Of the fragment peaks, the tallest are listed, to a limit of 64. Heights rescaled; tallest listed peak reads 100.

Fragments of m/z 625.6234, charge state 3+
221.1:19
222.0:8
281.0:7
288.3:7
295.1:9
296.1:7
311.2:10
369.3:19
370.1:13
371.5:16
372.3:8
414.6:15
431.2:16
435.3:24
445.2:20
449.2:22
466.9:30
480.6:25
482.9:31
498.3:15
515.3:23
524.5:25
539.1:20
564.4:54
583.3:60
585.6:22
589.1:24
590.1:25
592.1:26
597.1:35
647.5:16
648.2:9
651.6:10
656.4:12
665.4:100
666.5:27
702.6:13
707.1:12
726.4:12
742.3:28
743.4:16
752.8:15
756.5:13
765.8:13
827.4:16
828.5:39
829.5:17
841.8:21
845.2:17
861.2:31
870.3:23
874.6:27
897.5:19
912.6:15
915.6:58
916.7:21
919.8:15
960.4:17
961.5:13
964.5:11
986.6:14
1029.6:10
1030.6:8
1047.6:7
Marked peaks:
288.3 y(2)
435.3 y(3)
564.4 y(4)
665.4 y(5)
828.5 y(6)
915.6 y(7)
986.6 y(8)
369.3 b(3)
498.3 b(4)
742.3 b(6)
445.2 b(7)²⁺
960.4 b(8)
1047.6 b(9)
524.5 b(9)²⁺
656.4 b(11)²⁺
515.3 b(9)-H2O²⁺
597.1 b(10)-H2O²⁺
647.5 b(11)-H2O²⁺ or y(5)-H2O
666.5 y(5)+i
743.4 b(6)+i
829.5 y(6)+i
916.7 y(7)+i
Putative IDs:
- PDREEDFASYTEFLR [high, 99%]
Modifications: none
Calculated mass: 1873.8483 Da
Mass error: +0.1 ppm
Bonds covered: 10 of 14
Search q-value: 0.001
Neutral mass: 1873.848 Da
Stretches of unproven order: P1-R3, E5-D6, L14-R15

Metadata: The sample was taken from Arabidopsis thaliana. Digested with trypsin. Instrument: LTQ Orbitrap Velos. Expect fragment mass errors of up to 0.5 m/z.